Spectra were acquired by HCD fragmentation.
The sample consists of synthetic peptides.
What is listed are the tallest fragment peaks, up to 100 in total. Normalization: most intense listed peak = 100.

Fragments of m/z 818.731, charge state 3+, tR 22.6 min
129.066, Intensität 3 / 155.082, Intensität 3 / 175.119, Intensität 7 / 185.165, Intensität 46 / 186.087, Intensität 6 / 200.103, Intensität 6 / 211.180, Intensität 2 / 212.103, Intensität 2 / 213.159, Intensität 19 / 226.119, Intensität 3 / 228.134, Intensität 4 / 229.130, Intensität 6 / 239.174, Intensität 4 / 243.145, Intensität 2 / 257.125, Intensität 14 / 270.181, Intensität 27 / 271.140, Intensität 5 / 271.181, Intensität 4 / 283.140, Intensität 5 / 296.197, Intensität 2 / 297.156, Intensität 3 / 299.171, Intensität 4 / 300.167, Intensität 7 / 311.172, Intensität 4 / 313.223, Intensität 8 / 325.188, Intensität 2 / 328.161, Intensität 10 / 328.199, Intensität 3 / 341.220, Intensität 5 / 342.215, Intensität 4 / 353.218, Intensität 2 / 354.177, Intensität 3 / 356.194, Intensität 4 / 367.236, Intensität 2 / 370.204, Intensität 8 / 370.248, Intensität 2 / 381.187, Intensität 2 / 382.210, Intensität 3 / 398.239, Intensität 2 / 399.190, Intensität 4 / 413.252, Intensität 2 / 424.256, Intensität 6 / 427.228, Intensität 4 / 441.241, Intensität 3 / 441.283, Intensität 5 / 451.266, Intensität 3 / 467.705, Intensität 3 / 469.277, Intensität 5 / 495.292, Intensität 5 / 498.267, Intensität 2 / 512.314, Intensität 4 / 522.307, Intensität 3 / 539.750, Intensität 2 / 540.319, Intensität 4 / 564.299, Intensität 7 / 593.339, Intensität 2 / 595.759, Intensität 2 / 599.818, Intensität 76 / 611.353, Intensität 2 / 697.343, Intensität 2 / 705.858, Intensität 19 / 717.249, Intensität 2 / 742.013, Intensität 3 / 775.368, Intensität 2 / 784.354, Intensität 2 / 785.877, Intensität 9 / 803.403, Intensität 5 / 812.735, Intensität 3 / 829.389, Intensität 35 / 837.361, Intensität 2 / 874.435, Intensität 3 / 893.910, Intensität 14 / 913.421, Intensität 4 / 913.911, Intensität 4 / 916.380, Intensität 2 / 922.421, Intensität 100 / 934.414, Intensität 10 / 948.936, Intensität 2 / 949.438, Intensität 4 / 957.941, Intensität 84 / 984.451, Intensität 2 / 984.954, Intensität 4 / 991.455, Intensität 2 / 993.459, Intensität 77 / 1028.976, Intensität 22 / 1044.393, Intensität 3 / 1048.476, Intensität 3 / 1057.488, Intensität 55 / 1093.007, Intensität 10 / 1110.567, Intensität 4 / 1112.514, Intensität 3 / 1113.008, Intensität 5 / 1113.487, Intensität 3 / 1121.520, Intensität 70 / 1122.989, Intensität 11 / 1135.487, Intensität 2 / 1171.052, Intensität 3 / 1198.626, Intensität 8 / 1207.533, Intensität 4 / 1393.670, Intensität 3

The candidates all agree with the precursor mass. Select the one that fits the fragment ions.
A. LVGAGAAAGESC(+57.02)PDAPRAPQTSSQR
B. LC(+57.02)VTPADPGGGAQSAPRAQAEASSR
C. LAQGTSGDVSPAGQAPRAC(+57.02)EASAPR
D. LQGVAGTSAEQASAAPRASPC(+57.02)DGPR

A, peptide LVGAGAAAGESC(+57.02)PDAPRAPQTSSQR. b and y ions matched to peaks: 25 for A, 2 for B, 5 for C and 8 for D.

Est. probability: 0.99
Ion assignments:
129.066	internal GA
175.119	y1
185.165	a2
186.087	internal GAG
200.103	internal AGA
213.159	b2
226.119	internal PQ
228.134	internal VGA
257.125	internal GAGA
270.181	b3
271.140	internal AGAA
297.156	internal APQ
313.223	a4
341.220	b4
370.248	a5
398.239	b5
441.283	a6
451.266	b6-H2O
469.277	b6
522.307	b7-H2O
540.319	b7
564.299	y10++
593.339	b8-H2O
599.818	y11++
611.353	b8
697.343	y13-NH3++
705.858	y13++
785.877	y14++
803.403	y7
812.735	precursor-H2O+++
829.389	y15++
874.435	y8
893.910	y16++
913.421	y17-H2O++
913.911	y17-NH3++
922.421	y17++
948.936	y18-H2O++
949.438	y18-H2O++ isotope
957.941	y18++
984.451	y19-H2O++
984.954	y19-NH3++
993.459	y19++
1028.976	y20++
1048.476	y21-H2O++
1057.488	y21++
1093.007	y22++
1110.567	y10-NH3
1112.514	y23-H2O++
1113.008	y23-NH3++
1121.520	y23++
1171.052	y24++
1198.626	y11
1393.670	y13-NH3